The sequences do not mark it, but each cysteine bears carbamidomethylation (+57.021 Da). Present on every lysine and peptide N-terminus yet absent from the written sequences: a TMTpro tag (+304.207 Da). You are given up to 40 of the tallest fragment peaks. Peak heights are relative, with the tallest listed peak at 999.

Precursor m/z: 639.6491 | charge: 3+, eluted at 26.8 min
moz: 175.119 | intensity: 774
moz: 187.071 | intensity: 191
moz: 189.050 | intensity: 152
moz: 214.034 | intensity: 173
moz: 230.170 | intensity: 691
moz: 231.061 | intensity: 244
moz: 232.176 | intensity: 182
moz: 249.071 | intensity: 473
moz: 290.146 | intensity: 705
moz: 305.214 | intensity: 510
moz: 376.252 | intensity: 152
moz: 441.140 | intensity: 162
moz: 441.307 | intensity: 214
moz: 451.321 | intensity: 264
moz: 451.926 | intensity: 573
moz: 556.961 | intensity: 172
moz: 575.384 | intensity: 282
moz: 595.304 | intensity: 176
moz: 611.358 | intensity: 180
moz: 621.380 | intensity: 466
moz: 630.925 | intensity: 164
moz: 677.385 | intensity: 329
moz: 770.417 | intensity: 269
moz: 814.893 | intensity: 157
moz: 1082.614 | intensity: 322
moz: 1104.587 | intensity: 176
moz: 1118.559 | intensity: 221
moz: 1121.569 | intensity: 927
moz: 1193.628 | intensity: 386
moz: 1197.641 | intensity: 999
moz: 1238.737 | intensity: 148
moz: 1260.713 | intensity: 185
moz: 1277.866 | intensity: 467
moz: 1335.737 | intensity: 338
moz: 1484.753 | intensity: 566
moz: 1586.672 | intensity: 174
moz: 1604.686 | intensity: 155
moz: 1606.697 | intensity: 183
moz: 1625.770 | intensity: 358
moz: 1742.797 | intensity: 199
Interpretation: KRETDDEGEDD (prob. 90%)
Modified residues: only the fixed ones
Elemental formula: C65[13C]14H127N17[15N]4O33
Monoisotopic mass: 1915.9256 Da
Backbone bonds with an ion: 4 of 10
From protein: Acidic leucine-rich nuclear phosphoprotein 32 family member B (Anp32b, Q9EST5)
Location: 262-272
Species: Mus musculus
Order not fixed by the main ion series: K1-D5, E7-G8
Peaks accounted for: 249.071 = y2; 1238.737 = b5; 677.385 = b6++; 770.417 = b8++; 231.061 = y2-H2O; 611.358 = b5-NH3++; 1335.737 = b6-H2O; 305.214 = whole tag

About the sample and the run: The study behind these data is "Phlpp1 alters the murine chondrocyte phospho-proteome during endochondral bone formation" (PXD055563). Material from Mus musculus was analysed. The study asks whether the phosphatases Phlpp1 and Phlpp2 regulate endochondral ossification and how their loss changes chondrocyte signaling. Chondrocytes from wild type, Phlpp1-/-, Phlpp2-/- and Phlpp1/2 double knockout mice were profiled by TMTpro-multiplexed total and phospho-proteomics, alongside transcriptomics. Peptides were produced with trypsin as the protease. Recorded on Orbitrap Fusion Lumos.